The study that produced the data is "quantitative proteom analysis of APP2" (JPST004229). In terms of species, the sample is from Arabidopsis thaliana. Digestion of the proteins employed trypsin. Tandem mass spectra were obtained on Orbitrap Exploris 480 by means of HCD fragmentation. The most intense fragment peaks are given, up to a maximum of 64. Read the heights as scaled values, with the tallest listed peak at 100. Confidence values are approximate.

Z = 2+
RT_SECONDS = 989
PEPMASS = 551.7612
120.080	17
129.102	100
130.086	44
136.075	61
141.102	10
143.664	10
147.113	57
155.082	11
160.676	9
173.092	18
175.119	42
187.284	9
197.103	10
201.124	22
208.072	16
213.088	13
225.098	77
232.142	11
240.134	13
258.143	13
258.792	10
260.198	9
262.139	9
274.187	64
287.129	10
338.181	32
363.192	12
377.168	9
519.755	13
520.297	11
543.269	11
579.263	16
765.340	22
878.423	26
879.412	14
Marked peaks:
mz,ion
147.11,y1+
262.14,y2+
579.26,y5+
765.34,y6+
878.42,y7+
225.10,b2+
338.18,b3+
129.10,y1-H2O+
130.09,y1-NH3+
197.10,a2+
Candidates:
* SHIWTDTDK, secure
Calculated monoisotopic mass: 1101.5091 Da; Order not fixed by the main ion series: S1-H2, T5-T7